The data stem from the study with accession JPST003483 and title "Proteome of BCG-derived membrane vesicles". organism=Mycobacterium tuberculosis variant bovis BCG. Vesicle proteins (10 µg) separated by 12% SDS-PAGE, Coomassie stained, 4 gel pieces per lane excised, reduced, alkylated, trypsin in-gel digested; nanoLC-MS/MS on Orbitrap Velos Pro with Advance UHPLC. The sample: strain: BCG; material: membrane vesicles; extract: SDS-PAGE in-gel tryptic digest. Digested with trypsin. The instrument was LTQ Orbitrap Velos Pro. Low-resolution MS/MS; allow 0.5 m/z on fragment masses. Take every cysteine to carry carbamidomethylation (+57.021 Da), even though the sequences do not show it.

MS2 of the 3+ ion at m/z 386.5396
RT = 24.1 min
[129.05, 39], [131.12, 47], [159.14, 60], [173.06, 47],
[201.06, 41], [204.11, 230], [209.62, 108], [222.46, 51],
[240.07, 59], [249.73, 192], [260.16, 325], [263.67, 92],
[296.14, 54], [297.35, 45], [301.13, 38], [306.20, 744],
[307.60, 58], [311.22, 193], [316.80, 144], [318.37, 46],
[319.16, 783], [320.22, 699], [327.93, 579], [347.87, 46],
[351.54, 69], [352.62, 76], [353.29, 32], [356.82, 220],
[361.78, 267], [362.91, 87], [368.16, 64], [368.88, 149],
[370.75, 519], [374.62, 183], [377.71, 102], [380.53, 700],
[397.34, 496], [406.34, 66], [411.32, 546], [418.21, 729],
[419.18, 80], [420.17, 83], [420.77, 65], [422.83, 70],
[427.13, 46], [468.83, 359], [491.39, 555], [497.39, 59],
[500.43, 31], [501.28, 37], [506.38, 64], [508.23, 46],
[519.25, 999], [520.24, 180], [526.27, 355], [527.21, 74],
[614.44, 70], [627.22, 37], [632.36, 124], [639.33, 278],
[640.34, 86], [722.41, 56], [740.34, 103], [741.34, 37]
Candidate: SAHMVLTVN[+0.9840]GK, very strong, 99%
PTMs: deamidation on N9; Elemental formula: C49H84N14O16S; Precursor mass error: +5.1 ppm; Matched intensity: 61%; Bond coverage: 9 of 10; Taxon: Mycobacterium tuberculosis; Neutral mass: 1156.597 Da
Labelled peaks: 519.25: y_5; 319.16: y_3; 418.21: y_4; 380.53: precursor-H2O+++; 411.32: b_8-H2O++; 370.75: b_7++; 468.83: b_9-H2O++; 526.27: b_5; 260.16: y_5++; 639.33: b_6; 361.78: b_7-H2O++; 204.11: y_2; 311.22: b_6-H2O++; 520.24: y_5 isotope; 316.80: y_6++; 632.36: y_6; 209.62: y_4++; 740.34: b_7; 263.67: b_5++; 640.34: b_6 isotope; 420.17: b_8++; 419.18: y_4 isotope; 527.21: b_5 isotope; 506.38: b_10++; 159.14: b_2; 722.41: b_7-H2O; 296.14: b_3; 131.12: a_2; 427.13: b_4; 508.23: b_5-H2O; 129.05: y_1-H2O; 301.13: y_3-H2O; 741.34: b_7 isotope; 501.28: y_5-H2O; 500.43: y_9++